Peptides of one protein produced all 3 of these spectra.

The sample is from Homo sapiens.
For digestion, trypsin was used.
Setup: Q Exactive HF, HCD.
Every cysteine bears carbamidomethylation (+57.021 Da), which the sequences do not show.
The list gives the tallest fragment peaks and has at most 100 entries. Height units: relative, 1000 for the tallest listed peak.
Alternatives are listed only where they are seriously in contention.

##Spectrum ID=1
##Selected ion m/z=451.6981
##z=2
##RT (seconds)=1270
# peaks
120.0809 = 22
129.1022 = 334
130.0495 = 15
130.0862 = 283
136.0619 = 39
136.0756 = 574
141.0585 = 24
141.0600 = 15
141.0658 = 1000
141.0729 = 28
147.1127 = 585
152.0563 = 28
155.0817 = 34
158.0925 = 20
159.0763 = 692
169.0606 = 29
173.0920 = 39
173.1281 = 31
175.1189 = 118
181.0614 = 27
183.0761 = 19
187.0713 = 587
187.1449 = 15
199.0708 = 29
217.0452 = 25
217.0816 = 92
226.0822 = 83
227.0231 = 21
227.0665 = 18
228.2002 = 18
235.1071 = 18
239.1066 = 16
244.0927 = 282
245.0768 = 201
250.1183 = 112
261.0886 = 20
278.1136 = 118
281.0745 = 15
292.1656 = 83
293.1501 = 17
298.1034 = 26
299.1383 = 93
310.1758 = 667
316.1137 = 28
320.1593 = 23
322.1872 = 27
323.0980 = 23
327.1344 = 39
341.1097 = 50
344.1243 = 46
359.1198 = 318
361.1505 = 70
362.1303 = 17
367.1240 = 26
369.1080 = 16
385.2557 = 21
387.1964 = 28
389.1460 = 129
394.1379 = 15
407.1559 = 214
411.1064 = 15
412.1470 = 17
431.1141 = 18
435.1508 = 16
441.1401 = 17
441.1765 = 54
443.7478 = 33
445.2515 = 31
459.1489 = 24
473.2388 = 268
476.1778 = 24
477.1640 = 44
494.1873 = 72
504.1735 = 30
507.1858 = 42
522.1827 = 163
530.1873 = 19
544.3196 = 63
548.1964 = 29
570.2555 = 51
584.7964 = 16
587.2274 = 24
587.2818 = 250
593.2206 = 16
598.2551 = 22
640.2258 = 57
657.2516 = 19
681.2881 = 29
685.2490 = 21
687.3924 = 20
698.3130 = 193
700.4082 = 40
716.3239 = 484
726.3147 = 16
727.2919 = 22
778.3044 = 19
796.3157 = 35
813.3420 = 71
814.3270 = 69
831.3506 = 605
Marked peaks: a2 159.0763 | y2 310.1758 | y6 831.3506 | b2 187.0713 | y1 147.1127 | Imm-Y 136.0756 | y5 716.3239 | y1-H2O 129.1022 | internal DEN 359.1198 | y1-NH3 130.0862 | internal EN 244.0927 | y3 473.2388 | y4 587.2818 | internal ENY 407.1559 | internal DE 245.0768 | y5-H2O 698.3130 | internal DENY 522.1827 | internal ENY-H2O 389.1460 | internal NY 278.1136 | internal NY-CO 250.1183 | internal YY-CO 299.1383 | internal DE-CO 217.0816 | internal EN-H2O 226.0822 | y2-H2O 292.1656 | y6-H2O 813.3420 | y6-NH3 814.3270 | internal NYY 441.1765 | y4-NH3 570.2555 | internal DEN-H2O 341.1097 | internal YY 327.1344 | b2-H2O 169.0606 | b3 316.1137 | b3-H2O 298.1034 | internal DE-H2O 227.0665 | b4-H2O 412.1470 | y2-NH3 293.1501 | b5 593.2206
Match: ADENYYK - 99%

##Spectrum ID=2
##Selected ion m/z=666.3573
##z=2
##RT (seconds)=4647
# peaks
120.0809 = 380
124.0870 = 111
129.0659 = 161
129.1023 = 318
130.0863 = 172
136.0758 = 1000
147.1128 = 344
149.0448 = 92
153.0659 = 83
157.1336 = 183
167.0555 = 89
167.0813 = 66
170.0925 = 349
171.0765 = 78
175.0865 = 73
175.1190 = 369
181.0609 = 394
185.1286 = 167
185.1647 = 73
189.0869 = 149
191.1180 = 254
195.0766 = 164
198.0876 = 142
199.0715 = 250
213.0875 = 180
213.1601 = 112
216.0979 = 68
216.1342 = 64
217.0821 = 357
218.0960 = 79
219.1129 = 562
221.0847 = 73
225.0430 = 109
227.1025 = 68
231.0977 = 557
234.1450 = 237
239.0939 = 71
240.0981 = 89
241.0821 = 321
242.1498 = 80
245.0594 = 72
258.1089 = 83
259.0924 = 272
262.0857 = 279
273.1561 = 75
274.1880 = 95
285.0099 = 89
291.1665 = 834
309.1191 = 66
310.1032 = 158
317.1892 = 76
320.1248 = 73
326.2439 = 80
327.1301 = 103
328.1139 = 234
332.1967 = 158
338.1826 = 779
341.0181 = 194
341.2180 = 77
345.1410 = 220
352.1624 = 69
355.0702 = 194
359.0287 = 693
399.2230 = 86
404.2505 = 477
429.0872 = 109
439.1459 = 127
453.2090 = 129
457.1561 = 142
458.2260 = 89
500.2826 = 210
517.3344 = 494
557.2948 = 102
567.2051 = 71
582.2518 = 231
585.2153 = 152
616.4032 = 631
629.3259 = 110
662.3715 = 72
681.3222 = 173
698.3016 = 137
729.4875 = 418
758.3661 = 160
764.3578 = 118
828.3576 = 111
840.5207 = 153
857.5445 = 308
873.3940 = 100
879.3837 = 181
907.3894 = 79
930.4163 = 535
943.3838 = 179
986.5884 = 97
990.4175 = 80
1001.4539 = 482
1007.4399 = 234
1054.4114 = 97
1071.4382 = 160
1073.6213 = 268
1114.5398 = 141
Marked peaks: y3 291.1665 | y6 616.4032 | a2 231.0977 | y5 517.3344 | y4 404.2505 | y7 729.4875 | y1 147.1128 | b2-H2O 241.0821 | y1-H2O 129.1023 | y8 857.5445 | b2 259.0924 | y10 1073.6213 | y2 234.1450 | b3-H2O 328.1139 | internal SEQ 345.1410 | y1-NH3 130.0863 | y8-NH3 840.5207 | b5-H2O 585.2153 | b4-H2O 457.1561 | b6-H2O 698.3016 | internal SEQ-H2O 327.1301 | y9 986.5884 | internal SEQI 458.2260 | internal IVL 326.2439 | internal QIV 341.2180 | y3-H2O 273.1561 | y2-H2O 216.1342
Match: EESEQIVLIGSK - 99%

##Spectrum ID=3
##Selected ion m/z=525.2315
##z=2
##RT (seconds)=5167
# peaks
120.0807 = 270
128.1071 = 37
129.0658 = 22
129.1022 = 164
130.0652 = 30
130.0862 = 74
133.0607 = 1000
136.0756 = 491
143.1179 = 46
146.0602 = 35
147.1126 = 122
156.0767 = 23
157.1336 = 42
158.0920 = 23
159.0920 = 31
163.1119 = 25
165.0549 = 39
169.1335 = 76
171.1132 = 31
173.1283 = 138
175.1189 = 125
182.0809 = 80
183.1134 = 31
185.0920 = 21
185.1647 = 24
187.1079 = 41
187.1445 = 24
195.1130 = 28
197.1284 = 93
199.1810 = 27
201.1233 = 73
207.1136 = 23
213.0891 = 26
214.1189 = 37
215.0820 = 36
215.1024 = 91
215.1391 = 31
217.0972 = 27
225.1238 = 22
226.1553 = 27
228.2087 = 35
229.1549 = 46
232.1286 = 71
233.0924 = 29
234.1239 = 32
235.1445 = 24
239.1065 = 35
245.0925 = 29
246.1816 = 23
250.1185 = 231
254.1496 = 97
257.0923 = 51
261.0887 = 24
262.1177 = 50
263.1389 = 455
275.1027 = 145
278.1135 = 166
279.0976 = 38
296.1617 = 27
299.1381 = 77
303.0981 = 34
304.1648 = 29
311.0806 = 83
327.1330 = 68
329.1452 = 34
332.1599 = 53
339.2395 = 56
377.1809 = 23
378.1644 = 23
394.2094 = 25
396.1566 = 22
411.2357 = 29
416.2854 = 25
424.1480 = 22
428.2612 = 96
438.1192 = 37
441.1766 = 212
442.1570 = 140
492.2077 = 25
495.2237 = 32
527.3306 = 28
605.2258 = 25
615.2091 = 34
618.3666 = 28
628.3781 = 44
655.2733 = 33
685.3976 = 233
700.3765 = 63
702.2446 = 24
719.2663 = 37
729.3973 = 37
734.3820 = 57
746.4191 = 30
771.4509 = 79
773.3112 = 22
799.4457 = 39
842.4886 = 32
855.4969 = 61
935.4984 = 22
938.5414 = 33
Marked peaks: y1 133.0607 | Imm-Y 136.0756 | a2 250.1185 | b3 441.1766 | b2 278.1135 | internal YYD 442.1570 | y2-NH3 215.1024 | y2 232.1286 | y2-H2O 214.1189 | b5 719.2663 | internal YYYD 605.2258 | b2-NH3 261.0887 | b5-NH3 702.2446 | internal YDV 378.1644 | b3-NH3 424.1480
Match: NYYYDVVN - 95%

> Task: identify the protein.
Tyrosine-protein kinase SYK (SYK, P43405).

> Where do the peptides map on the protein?
EESEQIVLIGSK (176-187), ADENYYK (521-527), NYYYDVVN (628-635).

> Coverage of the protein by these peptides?
Coverage by residue: 27 of 635 (4%).